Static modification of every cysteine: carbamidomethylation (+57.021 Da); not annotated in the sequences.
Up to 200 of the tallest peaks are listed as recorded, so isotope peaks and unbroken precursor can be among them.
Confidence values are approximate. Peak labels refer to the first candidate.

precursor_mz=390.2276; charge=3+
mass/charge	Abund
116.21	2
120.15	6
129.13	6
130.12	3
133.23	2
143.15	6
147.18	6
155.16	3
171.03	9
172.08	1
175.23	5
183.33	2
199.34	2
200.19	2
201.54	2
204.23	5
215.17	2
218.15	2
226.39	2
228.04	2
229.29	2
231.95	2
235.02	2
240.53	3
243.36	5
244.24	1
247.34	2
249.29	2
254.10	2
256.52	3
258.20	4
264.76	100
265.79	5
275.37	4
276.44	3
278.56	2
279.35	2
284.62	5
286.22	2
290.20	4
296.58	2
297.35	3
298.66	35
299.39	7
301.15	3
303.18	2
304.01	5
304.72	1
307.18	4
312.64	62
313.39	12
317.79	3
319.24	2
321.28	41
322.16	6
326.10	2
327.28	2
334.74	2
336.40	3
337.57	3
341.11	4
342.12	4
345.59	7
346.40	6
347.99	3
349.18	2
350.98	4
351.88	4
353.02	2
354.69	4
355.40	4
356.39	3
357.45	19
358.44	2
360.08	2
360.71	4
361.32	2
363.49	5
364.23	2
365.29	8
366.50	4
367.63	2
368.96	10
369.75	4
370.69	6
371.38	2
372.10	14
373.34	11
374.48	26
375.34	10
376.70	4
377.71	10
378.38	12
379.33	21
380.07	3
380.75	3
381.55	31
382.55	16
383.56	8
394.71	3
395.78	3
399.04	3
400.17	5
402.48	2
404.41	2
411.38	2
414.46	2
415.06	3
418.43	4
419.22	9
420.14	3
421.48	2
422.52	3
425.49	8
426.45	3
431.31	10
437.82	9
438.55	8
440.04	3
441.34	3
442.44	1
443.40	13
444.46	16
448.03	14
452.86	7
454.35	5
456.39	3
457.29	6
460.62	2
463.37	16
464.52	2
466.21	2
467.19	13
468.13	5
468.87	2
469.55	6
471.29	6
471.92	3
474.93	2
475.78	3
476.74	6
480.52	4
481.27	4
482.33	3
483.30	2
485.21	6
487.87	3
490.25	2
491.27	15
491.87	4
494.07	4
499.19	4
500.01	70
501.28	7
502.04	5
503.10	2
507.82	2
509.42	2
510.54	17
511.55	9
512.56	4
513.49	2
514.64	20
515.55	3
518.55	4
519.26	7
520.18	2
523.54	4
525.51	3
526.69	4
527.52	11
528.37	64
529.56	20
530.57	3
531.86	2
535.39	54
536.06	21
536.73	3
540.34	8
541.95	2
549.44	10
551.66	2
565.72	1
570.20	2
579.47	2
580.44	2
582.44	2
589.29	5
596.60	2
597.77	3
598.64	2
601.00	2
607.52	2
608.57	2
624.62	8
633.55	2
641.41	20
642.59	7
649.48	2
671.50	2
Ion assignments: 147.18 = y1 +K, 374.48 = y3 +VQ, 431.31 = y4 +G, 528.37 = y5 +P, 378.38 = y7(2+) +LN, 500.01 = y9(2+) +KD, 535.39 = y10(2+) +A, 171.03 = b2 +VA, 641.41 = b6, 321.28 = b6(2+), 448.03 = b9(2+) +PGV, 375.34 = y3 13C, 529.56 = y5 13C, 642.59 = b6 13C
Putative IDs:
1) VAKDLNPGVQK | 99%
PTMs: none; Chemical formula: C51H89N15O16; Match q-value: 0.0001; Source protein: LIM and cysteine-rich domains protein 1 (Lmcd1, Q8VEE1); Location: 4-14; Measured neutral mass: 1167.661 Da; Order taken from the database: K3-D4, L5-N6

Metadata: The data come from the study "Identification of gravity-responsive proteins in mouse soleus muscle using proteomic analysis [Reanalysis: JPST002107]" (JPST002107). Taxonomy: Mus musculus. Protease: trypsin. Instrument used: LTQ Orbitrap Elite. Fragmentation used: CID. Fragment tolerance: 0.5 m/z.